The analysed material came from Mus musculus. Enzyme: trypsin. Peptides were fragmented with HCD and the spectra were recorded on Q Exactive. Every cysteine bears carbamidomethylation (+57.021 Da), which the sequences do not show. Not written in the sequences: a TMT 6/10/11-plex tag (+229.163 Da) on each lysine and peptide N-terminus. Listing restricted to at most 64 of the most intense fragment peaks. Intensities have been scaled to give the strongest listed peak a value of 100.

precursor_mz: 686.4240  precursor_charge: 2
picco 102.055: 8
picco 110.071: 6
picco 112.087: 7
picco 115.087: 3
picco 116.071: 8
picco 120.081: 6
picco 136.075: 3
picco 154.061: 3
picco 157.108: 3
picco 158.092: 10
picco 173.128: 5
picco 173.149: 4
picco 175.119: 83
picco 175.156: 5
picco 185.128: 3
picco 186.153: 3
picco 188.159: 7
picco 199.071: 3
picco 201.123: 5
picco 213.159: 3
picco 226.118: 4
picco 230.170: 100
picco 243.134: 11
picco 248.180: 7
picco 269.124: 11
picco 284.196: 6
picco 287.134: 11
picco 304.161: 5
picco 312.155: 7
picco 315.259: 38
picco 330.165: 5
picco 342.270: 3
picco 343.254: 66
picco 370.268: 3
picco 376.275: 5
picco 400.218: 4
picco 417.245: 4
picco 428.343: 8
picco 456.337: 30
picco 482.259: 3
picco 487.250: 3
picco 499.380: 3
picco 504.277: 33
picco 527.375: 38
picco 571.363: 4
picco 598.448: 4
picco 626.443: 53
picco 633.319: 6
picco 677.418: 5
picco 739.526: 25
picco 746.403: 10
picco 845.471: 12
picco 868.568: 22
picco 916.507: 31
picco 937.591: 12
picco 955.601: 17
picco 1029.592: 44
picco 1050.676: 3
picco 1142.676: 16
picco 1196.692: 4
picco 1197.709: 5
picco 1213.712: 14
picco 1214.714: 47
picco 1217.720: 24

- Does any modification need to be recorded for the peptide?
  No reportable modification.

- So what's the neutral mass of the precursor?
  Multiplying (m/z − 1.00728) by 2 gives a neutral mass of 1370.833 Da.

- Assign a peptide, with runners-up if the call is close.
  LIAVLESIER, 99%

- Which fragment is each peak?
  m/z 175.119: y1
m/z 304.161: y2
m/z 417.245: y3
m/z 504.277: y4
m/z 633.319: y5
m/z 746.403: y6
m/z 845.471: y7
m/z 916.507: y8
m/z 1029.592: y9
m/z 343.254: b1
m/z 456.337: b2
m/z 527.375: b3
m/z 626.443: b4
m/z 739.526: b5
m/z 868.568: b6
m/z 955.601: b7
m/z 157.108: y1-18
m/z 158.092: y1-17
m/z 287.134: y2-17
m/z 400.218: y3-17
m/z 487.250: y4-17
m/z 937.591: b7-18
m/z 1050.676: b8-18
m/z 315.259: a1
m/z 428.343: a2
m/z 499.380: a3
m/z 598.448: a4
m/z 677.418: parent-18^2
m/z 173.128: SI-28 internal
m/z 185.128: IA internal
m/z 201.123: SI internal
m/z 213.159: VL internal
m/z 243.134: LE internal
m/z 284.196: IAV internal
m/z 312.155: LES-18 internal
m/z 330.165: LES internal
m/z 102.055: immonium E
m/z 112.087: immonium R-17
m/z 230.170: whole tag

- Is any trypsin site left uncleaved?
  None were missed.

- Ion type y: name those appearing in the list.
  y1, y2, y3, y4, y5, y6, y7, y8 and y9.